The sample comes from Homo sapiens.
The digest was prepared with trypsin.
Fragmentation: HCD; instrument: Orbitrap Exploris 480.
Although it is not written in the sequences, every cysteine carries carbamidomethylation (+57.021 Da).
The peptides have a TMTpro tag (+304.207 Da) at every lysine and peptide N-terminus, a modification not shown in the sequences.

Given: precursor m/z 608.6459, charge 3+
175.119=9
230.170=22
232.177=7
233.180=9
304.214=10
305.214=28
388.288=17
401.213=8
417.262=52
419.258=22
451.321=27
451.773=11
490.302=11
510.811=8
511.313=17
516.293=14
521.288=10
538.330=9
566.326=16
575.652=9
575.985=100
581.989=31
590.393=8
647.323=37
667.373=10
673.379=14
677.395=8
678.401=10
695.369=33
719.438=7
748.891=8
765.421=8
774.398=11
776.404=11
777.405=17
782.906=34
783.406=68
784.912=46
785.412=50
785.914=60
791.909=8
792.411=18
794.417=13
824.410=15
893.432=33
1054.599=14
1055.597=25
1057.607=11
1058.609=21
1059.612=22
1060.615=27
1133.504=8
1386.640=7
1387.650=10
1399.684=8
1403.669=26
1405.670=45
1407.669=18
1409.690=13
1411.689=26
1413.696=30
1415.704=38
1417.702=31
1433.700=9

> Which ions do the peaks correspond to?
y1 (451.32), y2^2 (304.21), y4^2 (417.26), y8 (1405.67), b1 (419.26), b2 (566.33), b3 (695.37), b4 (824.41), y2-17 (590.39), y3-17 (719.44), y5-98^2 (451.77), y6-98^2 (516.29), y8-18 (1387.65), b5-98 (893.43), a2 (538.33), a3 (667.37), precursor-98^3 (575.99), intact tag (305.21)

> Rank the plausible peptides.
NFEES[Phospho]PERK (confidence 0.99)